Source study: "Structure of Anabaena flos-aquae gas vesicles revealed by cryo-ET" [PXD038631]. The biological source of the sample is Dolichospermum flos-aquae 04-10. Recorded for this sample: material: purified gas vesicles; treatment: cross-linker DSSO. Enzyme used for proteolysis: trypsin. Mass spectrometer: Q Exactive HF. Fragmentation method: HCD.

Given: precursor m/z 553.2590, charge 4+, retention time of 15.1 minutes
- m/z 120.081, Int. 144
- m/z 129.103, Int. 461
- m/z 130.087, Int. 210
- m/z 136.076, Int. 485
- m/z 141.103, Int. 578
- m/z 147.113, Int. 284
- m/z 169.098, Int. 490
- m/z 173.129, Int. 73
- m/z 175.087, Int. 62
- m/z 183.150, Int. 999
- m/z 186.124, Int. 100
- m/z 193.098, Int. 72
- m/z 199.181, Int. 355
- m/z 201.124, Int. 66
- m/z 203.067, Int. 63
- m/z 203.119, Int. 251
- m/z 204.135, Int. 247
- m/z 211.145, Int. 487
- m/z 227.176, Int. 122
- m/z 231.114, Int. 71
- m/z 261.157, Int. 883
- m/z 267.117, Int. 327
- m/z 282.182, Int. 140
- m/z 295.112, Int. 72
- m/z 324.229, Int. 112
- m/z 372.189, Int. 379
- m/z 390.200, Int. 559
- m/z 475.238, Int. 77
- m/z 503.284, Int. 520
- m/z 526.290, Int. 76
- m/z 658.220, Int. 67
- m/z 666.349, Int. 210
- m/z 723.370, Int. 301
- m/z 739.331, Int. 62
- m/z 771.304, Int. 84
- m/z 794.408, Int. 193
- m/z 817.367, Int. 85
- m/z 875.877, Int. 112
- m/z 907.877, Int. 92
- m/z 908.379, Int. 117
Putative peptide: SAYPGQITSNM[+15.9949]FCAGYLEGGK
Estimated confidence: weak, 50%
Other candidates: SAYP[+15.9949]GQITSNMFCAGYLEGGK [weak, 40%]
The fragments leave the site open.
From protein: Serine protease 1 (PRSS1, P00760); Taxon: Bos taurus; Precursor neutral mass: 2209.007 Da
Marked peaks under the best match: y1+ = 147.113; y2+ = 204.135; y3+ = 261.157; y4+ = 390.200; y5+ = 503.284; y6+ = 666.349; y7+ = 723.370; y8+ = 794.408; y1-H2O+ = 129.103; y1-NH3+ = 130.087; y2-H2O+ = 186.124; y4-H2O+ = 372.189; internal M[+15.9949]F-CO = 267.117; internal M[+15.9949]F = 295.112; immonium F = 120.081; immonium Y = 136.076